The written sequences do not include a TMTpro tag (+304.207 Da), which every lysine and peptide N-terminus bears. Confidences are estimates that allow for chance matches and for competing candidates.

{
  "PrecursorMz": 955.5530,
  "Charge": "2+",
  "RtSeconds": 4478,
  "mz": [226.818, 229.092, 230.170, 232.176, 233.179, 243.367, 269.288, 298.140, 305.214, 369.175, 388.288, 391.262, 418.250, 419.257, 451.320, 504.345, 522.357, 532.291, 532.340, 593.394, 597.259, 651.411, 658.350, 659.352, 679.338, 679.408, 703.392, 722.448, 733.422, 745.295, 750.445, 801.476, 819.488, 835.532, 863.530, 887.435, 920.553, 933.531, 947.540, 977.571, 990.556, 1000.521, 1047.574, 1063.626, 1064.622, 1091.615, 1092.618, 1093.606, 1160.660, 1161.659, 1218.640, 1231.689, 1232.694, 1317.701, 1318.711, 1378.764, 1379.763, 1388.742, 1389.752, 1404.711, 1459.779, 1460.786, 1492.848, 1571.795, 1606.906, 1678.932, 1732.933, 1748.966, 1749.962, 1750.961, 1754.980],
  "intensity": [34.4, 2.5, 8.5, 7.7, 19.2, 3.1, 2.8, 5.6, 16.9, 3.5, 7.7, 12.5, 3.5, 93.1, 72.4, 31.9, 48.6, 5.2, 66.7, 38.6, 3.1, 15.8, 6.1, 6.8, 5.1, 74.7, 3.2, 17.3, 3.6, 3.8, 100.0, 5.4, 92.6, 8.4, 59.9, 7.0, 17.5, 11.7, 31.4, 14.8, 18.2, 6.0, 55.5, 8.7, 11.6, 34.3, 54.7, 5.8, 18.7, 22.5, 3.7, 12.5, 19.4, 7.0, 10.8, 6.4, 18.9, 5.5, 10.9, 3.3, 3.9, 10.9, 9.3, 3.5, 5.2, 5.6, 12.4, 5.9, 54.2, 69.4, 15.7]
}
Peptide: NIFAIGGNPEAAK [very strong]
PTMs: only the fixed ones
Molecular formula: C74[13C]14H142N18[15N]4O24
Monoisotopic mass: 1909.0918 Da
Precursor error: -0.2 ppm
Intensity explained: 69%
Bonds covered: 11 of 12
Precursor neutral mass: 1909.091 Da
Residues whose order the peaks leave open: P9-E10
Ions assigned: y_1 451.320, y_2 522.357, y_3 593.394, y_5 819.488, y_6 933.531, y_7 990.556, y_8 1047.574, y_9 1160.660, y_10 1231.689, y_11 1378.764, b_1 419.257, b_2 532.340, b_3 679.408, b_4 750.445, b_5 863.530, b_6 920.553, b_7 977.571, b_8 1091.615, b_10 1317.701, b_11 1388.742, b_12 1459.779, y_5-H2O 801.476, b_4-NH3 733.422, a_1 391.262, a_2 504.345, a_3 651.411, a_4 722.448, a_5 835.532, a_8 1063.626, int(GGN) 229.092, int(PEA) 298.140, int(PEAA) 369.175, cleaved tag 305.214, a_8+i 1064.622, y_9+i 1161.659, b_10+i 1318.711

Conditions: Protease: trypsin. The peptides were measured on Orbitrap Fusion Lumos.